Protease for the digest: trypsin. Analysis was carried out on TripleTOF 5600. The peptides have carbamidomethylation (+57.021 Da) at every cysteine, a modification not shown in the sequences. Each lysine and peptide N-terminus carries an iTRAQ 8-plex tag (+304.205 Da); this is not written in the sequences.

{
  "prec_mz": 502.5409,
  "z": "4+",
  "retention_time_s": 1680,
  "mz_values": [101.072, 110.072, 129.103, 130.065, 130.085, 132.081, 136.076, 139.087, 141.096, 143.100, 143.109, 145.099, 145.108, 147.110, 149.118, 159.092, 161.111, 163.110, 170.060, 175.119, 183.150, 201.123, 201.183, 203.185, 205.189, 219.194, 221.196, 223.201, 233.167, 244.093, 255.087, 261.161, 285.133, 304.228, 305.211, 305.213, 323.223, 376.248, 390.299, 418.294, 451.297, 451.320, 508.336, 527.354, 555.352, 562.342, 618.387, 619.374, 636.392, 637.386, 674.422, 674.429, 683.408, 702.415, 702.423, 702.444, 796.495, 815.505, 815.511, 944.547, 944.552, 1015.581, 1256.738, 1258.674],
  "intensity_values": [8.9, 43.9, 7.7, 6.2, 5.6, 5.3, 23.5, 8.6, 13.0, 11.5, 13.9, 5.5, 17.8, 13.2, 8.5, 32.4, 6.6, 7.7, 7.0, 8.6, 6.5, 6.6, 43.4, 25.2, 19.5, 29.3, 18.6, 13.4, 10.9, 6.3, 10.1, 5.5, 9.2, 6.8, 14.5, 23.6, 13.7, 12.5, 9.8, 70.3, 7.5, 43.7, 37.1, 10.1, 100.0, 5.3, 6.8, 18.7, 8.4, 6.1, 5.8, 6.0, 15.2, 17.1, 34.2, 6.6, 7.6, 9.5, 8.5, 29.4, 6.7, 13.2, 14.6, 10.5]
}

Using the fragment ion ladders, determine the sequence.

Neutral mass 2006.134 Da (precursor m/z 502.5409, 4+).

y ladder, starting at 19.018 for water plus a proton, read from the C-terminus:
y1 451.320: +432.302 = K(+304.21)
y2 508.336: +57.016 = G
y3 636.392: +128.056 = Q
From the final y ion to the full peptide (MH+): 1370.75 = an unread stretch

Stepping through the b ions from the N-terminus, beginning from a proton (1.007):
b1 418.294: +417.287 = L/I with the terminal +304.21
b2 555.352: +137.058 = H
b3 702.423: +147.071 = F
b4 815.505: +113.082 = L/I
b5 944.552: +129.047 = E
b6 1015.581: +71.029 = A
b8 1258.674: +243.093 = perhaps D + Q, or E + N, or G + W (order unknown)

Across the two ladders, b 1258.674 to the complement of y 636.392: 113.08 = L/I

So far the sequence reads LHFLEA[243.093]LQGK, with masses in place of the unread parts. Mass does not tell L from I, so L stands for either.

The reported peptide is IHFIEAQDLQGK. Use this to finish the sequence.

243.093 = QD (calculated 243.086)
Calculated mass 2006.141 Da; observed 2006.134 Da.

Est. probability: 99%
Peak annotations:
| m/z | ion |
|---|---|
| 101.072 | imm. Q |
| 110.072 | imm. H |
| 244.093 | QD internal |
| 285.133 | HF internal |
| 305.211 | cleaved tag |
| 390.299 | a1 |
| 418.294 | b1 |
| 451.320 | y1 |
| 508.336 | y2 |
| 527.354 | a2 |
| 555.352 | b2 |
| 618.387 | y3-H2O |
| 619.374 | y3-NH3 |
| 636.392 | y3 |
| 674.429 | a3 |
| 702.423 | b3 |
| 815.505 | b4 |
| 944.552 | b5 |
| 1015.581 | b6 |
| 1258.674 | b8 |